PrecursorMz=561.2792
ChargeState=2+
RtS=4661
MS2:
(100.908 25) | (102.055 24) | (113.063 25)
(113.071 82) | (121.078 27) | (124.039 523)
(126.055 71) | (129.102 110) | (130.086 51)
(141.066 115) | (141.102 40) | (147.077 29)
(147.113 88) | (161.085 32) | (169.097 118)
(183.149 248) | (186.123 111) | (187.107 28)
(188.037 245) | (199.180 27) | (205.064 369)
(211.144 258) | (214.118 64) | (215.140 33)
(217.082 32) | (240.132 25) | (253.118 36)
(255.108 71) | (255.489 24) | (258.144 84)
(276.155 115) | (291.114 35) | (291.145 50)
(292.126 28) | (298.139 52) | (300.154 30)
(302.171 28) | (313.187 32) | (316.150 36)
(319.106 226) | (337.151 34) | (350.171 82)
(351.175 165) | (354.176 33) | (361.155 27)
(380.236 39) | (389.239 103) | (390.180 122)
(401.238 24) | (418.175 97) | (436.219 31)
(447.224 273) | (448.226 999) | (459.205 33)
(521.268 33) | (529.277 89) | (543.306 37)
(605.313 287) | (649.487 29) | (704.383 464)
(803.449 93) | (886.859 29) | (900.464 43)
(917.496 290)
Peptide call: GM(+15.99)NVVSEIEK
Estimated probability: 99%
Close rivals: none close
Modified residues: oxidation on M2
Calculated mass: 1120.5434 Da
Explained intensity: 43%
From protein: Peptidyl-prolyl cis-trans isomerase (LOC112286378, A0A7I4FBW4)
Protein positions: 173-182
Neutral mass: 1120.544 Da
Stretches of unproven order: G1-M2, S6-E7
Ions assigned:
Imm-E: 102.055
y1-H2O: 129.102
y1-NH3: 130.086
b2-CH4SO: 141.066
y1: 147.113
b2: 205.064
b3-CH4SO: 255.108
y2-H2O: 258.144
y2: 276.155
a3: 291.114
internal VSE-H2O: 298.139
internal NVV: 313.187
internal VSE: 316.150
b3: 319.106
b4-CH4SO: 354.176
internal M(+15.99)NV: 361.155
y3: 389.239
a4: 390.180
b4: 418.175
internal SEIE: 459.205
precursor-CH4SO++: 529.277
y5: 605.313
y6: 704.383
y7: 803.449
y8-NH3: 900.464
y8: 917.496

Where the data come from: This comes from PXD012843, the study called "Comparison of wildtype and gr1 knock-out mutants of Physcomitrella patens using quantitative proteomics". Species sampled: Physcomitrium patens. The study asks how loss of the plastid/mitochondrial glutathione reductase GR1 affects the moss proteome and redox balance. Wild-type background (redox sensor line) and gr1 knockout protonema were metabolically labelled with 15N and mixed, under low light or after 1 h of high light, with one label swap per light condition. Sample details: material: protonema; treatment: low light; mixed genotypes: wild type background (plastid roGFP2 sensor line) and gr1 knockout. The protease used was trypsin. Recorded with HCD fragmentation (instrument: Q Exactive).